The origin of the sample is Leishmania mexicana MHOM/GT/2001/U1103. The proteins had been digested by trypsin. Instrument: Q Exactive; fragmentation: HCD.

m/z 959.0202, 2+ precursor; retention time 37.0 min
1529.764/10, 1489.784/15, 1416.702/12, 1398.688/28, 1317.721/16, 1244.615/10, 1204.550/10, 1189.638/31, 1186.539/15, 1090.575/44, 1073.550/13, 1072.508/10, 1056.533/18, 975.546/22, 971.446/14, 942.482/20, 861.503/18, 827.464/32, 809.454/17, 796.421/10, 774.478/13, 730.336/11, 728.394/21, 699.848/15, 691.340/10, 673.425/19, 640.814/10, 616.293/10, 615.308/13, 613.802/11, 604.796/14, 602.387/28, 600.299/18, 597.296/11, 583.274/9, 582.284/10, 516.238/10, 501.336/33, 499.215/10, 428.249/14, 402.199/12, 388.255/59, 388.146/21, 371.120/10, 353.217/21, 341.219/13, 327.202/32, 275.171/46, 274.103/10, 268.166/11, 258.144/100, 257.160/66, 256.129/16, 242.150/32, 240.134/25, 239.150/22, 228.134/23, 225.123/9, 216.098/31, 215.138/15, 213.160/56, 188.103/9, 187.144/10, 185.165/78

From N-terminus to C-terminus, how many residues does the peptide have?
It contains 18 residues.

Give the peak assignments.
275.171 (y2 +QK), 388.255 (y3 +L), 501.336 (y4 +L), 602.387 (y5 +T), 673.425 (y6 +A), 774.478 (y7 +T), 861.503 (y8 +S), 975.546 (y9 +N), 1090.575 (y10 +D), 1189.638 (y11 +V), 1317.721 (y12 +K), 1489.784 (y14 +GD), 213.160 (b2 +VL), 327.202 (b3 +N), 428.249 (b4 +T), 600.299 (b6 +GD), 728.394 (b7 +K), 827.464 (b8 +V), 942.482 (b9 +D), 1056.533 (b10 +N), 1244.615 (b12 +ST), 1416.702 (b14 +AT), 1529.764 (b15 +L), 257.160 (y2-H2O), 258.144 (y2-NH3), 1073.550 (y10-NH3), 582.284 (b6-H2O), 583.274 (b6-NH3), 809.454 (b8-H2O), 613.802 (b12-H2O²⁺), 1398.688 (b14-H2O), 699.848 (b14-H2O²⁺), 185.165 (a2), 187.144 (int(TL-CO)), 188.103 (int(NT-CO)), 215.138 (int(TL)), 216.098 (int(NT)), 228.134 (int(LN)), 242.150 (int(LQ)), 274.103 (int(TGD)), 388.146 (int(NTGD)), 402.199 (int(TGDK))

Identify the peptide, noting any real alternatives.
{"VLNTGDKVDNSTATLLQK": "near certain"}

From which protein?
60S acidic ribosomal protein P0 (LMXM_27_1380, E8NHJ8), residues 167 to 184; the same sequence is also encoded elsewhere (other genes: 1).

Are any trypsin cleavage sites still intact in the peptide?
1 skipped, after K7.